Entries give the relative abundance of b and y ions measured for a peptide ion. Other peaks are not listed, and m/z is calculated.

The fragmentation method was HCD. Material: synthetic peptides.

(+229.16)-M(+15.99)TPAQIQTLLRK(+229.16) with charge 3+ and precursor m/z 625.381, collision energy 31
(376.28) 17 [y1]
(377.21) 8 [b1]
(379.78) 2 [y4 2+]
(430.30) 2 [y5 2+]
(478.25) 7 [b2]
(494.33) 2 [y6 2+]
(532.38) 1 [y2]
(550.87) 3 [y7 2+]
(614.90) 3 [y8 2+]
(645.46) 2 [y3]
(646.34) 4 [b4]
(650.42) 2 [y9 2+]
(698.95) 100 [y10 2+]
(749.47) 28 [y11 2+]
(774.40) 13 [b5]
(887.49) 6 [b6]
(987.65) 5 [y6]
(1100.74) 2 [y7]
(1228.79) 1 [y8]
(1299.83) 1 [y9]
(1396.88) 1 [y10]
(1498.86) 2 [b11]

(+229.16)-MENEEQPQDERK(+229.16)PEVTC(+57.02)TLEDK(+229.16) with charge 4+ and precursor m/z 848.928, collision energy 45
(361.21) 40 [b1]
(376.28) 100 [y1]
(490.25) 42 [b2]
(491.30) 29 [y2]
(604.30) 45 [b3]
(620.35) 32 [y3]
(733.70) 4 [b14 3+]
(862.38) 51 [b5]
(889.49) 3 [y11 2+]
(990.44) 29 [b6]
(994.51) 5 [y6]
(1095.56) 7 [y7]
(1194.62) 3 [y8]
(1330.58) 8 [b9]
(1420.72) 3 [y10]

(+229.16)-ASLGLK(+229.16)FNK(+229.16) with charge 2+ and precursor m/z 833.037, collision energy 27
(301.21) 85 [b1]
(376.28) 73 [y1]
(388.24) 58 [b2]
(490.32) 57 [y2]
(497.83) 21 [y4 2+]
(501.32) 95 [b3]
(514.85) 21 [b6 2+]
(554.37) 24 [y5 2+]
(558.34) 25 [b4]
(582.88) 35 [y6 2+]
(637.39) 76 [y3]
(639.42) 25 [y7 2+]
(645.40) 33 [b8 2+]
(671.43) 48 [b5]
(682.94) 100 [y8 2+]
(994.64) 40 [y4]
(1028.69) 60 [b6]
(1164.75) 65 [y6]
(1175.76) 40 [b7]
(1289.80) 31 [b8]

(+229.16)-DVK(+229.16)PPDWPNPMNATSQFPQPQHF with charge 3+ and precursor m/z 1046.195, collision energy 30
(303.15) 26 [y2]
(345.20) 7 [b1]
(401.27) 9 [b3 2+]
(444.27) 4 [b2]
(449.79) 2 [b4 2+]
(528.26) 35 [y4]
(555.83) 100 [b6 2+]
(648.87) 26 [b7 2+]
(697.40) 7 [b8 2+]
(753.37) 22 [y6]
(754.42) 39 [b9 2+]
(801.52) 22 [b3]
(802.95) 4 [b10 2+]
(815.38) 4 [y14 2+]
(868.47) 9 [b11 2+]
(900.44) 7 [y7]
(920.93) 2 [y16 2+]
(925.49) 11 [b12 2+]
(961.01) 7 [b13 2+]
(1011.53) 7 [b14 2+]
(1028.49) 2 [y8]
(1055.05) 2 [b15 2+]
(1110.66) 22 [b6]
(1115.53) 4 [y9]
(1119.07) 11 [b16 2+]
(1168.53) 2 [y20 2+]
(1192.61) 9 [b17 2+]
(1216.57) 4 [y10]
(1287.61) 4 [y11]
(1296.74) 9 [b7]
(1305.16) 4 [b19 2+]
(1401.65) 2 [y12]
(1507.83) 4 [b9]
(1629.75) 4 [y14]

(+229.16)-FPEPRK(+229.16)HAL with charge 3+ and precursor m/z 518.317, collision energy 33
(377.24) 7 [b1]
(475.81) 100 [y6 2+]
(588.86) 6 [y8 2+]
(603.33) 38 [b3]

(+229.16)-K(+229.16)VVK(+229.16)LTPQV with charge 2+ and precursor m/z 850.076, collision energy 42
(246.14) 12 [y2]
(343.20) 27 [y3]
(444.25) 5 [y4]
(571.92) 98 [b4 2+]
(587.43) 100 [b1]
(628.46) 49 [b5 2+]
(678.98) 39 [b6 2+]
(686.50) 60 [b2]
(785.56) 47 [b3]
(791.54) 9 [b8 2+]
(914.59) 7 [y6]
(1013.66) 5 [y7]
(1142.82) 19 [b4]

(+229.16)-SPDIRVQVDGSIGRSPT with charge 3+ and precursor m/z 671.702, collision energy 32
(217.12) 5 [y2]
(304.15) 2 [y3]
(317.20) 6 [b1]
(399.74) 3 [b5 2+]
(513.30) 1 [b7 2+]
(517.27) 1 [y5]
(529.28) 75 [b3]
(562.83) 1 [b8 2+]
(620.35) 30 [b9 2+]
(630.36) 1 [y6]
(642.37) 1 [b4]
(692.38) 5 [b11 2+]
(742.91) 100 [y14 2+]
(748.92) 2 [b12 2+]
(774.41) 20 [y8]
(777.43) 2 [b13 2+]
(848.95) 3 [y16 2+]
(889.44) 4 [y9]
(988.51) 2 [y10]
(1116.56) 1 [y11]

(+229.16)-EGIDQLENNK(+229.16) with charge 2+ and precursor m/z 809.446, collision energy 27
(359.21) 33 [b1]
(376.28) 20 [y1]
(416.23) 12 [b2]
(490.32) 15 [y2]
(529.32) 20 [b3]
(604.36) 34 [y3]
(644.35) 100 [b4]
(733.40) 24 [y4]
(772.40) 18 [b5]
(846.49) 20 [y5]
(885.49) 15 [b6]
(974.55) 67 [y6]
(1014.53) 19 [b7]
(1089.57) 21 [y7]
(1128.57) 10 [b8]
(1202.66) 4 [y8]
(1242.62) 11 [b9]
(1259.68) 24 [y9]

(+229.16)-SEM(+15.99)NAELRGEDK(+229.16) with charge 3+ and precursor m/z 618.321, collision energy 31
(317.20) 2 [b1]
(376.28) 22 [y1]
(417.24) 2 [y5 2+]
(446.24) 5 [b2]
(473.78) 100 [y6 2+]
(491.30) 9 [y2]
(573.82) 2 [y8 2+]
(588.80) 6 [b8 2+]
(593.28) 2 [b3]
(620.35) 1 [y3]
(630.84) 4 [y9 2+]
(677.37) 21 [y4]
(681.83) 5 [b10 2+]
(704.36) 4 [y10 2+]
(739.34) 24 [b11 2+]
(768.88) 2 [y11 2+]
(778.36) 4 [b5]
(907.40) 29 [b6]
(1020.49) 2 [b7]

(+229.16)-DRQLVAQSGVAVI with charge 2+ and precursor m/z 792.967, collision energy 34
(132.10) 2 [y1]
(231.17) 7 [y2]
(345.20) 4 [b1]
(456.78) 3 [b6 2+]
(501.30) 2 [b2]
(520.81) 14 [b7 2+]
(564.32) 12 [b8 2+]
(592.83) 83 [b9 2+]
(629.36) 1 [b3]
(642.37) 84 [b10 2+]
(677.89) 100 [b11 2+]
(727.42) 21 [b12 2+]
(742.44) 2 [b4]
(841.51) 4 [b5]
(912.55) 3 [b6]
(1040.60) 3 [b7]
(1127.64) 1 [b8]
(1184.66) 8 [b9]
(1240.74) 1 [y12]
(1283.73) 3 [b10]
(1354.76) 5 [b11]

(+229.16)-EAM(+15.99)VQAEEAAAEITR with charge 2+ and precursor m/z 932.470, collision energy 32
(175.12) 53 [y1]
(276.17) 16 [y2]
(359.21) 100 [b1]
(389.25) 49 [y3]
(430.25) 78 [b2]
(518.29) 13 [y4]
(577.29) 43 [b3]
(589.33) 16 [y5]
(644.33) 4 [y12 2+]
(660.37) 17 [y6]
(676.35) 33 [b4]
(731.40) 55 [y7]
(804.41) 37 [b5]
(860.45) 50 [y8]
(875.45) 25 [b6]
(989.49) 37 [y9]
(1004.49) 19 [b7]
(1060.53) 65 [y10]
(1133.53) 22 [b8]
(1188.59) 71 [y11]
(1204.57) 14 [b9]
(1275.61) 12 [b10]
(1287.65) 49 [y12]
(1346.65) 6 [b11]
(1434.69) 9 [y13]
(1475.69) 19 [b12]
(1505.73) 18 [y14]
(1689.82) 7 [b14]

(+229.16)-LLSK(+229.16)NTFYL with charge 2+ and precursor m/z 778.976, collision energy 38
(295.17) 10 [y2]
(343.25) 74 [b1]
(450.82) 20 [b4 2+]
(456.34) 37 [b2]
(507.84) 43 [b5 2+]
(543.37) 13 [b3]
(558.36) 93 [b6 2+]
(631.90) 100 [b7 2+]
(713.43) 56 [b8 2+]
(900.63) 3 [b4]
(1101.61) 19 [y7]
(1214.70) 19 [y8]